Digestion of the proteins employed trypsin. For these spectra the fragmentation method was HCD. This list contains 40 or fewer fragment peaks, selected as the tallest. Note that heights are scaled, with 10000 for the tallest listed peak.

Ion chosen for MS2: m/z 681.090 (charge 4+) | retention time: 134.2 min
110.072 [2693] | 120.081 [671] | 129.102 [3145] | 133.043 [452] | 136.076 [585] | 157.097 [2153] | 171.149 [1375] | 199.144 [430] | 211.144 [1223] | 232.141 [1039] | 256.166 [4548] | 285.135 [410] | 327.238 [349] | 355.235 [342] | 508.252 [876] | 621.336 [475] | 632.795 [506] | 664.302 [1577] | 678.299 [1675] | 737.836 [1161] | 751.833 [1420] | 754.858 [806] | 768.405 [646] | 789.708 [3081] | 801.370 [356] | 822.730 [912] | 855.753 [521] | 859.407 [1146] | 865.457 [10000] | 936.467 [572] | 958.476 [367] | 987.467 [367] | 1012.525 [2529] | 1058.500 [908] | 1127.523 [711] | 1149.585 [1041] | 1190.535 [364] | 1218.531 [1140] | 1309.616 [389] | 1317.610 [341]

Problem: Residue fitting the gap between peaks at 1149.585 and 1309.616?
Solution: Observed 160.031, residue mass 160.031, matched to cysteine (C) with carbamidomethylation.

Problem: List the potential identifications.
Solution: GVVVPTRFGNADGAAC[Carbamidomethyl]HFPFIFEGR (near certain, 99%)

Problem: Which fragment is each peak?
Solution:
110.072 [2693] [H immonium] | 120.081 [671] [F immonium] | 129.102 [3145] [a2] | 133.043 [452] [C(cam) immonium] | 136.076 [585] [none] | 157.097 [2153] [b2] | 171.149 [1375] [int. VV-CO] | 199.144 [430] [int. VV] | 211.144 [1223] [none] | 232.141 [1039] [y2] | 256.166 [4548] [b3] | 285.135 [410] [int. HF] | 327.238 [349] [a4] | 355.235 [342] [b4] | 508.252 [876] [y4] | 621.336 [475] [y5] | 632.795 [506] [none] | 664.302 [1577] [none] | 678.299 [1675] [none] | 737.836 [1161] [none] | 751.833 [1420] [none] | 754.858 [806] [y13++] | 768.405 [646] [y6] | 789.708 [3081] [y21+++] | 801.370 [356] [none] | 822.730 [912] [y22+++] | 855.753 [521] [y23+++] | 859.407 [1146] [none] | 865.457 [10000] [y7] | 936.467 [572] [none] | 958.476 [367] [none] | 987.467 [367] [none] | 1012.525 [2529] [y8] | 1058.500 [908] [none] | 1127.523 [711] [none] | 1149.585 [1041] [y9] | 1190.535 [364] [none] | 1218.531 [1140] [none] | 1309.616 [389] [y10] | 1317.610 [341] [none]

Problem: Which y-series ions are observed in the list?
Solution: y2, y4, y5, y6, y7, y8, y9, y10, y13, y21, y22 and y23.

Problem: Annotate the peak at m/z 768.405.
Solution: m/z 768.405 is y6: the last 6 residues (FIFEGR), charge 1+.

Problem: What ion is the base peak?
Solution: At m/z 865.457: y7, corresponding to the last 7 residues (PFIFEGR), charge 1+.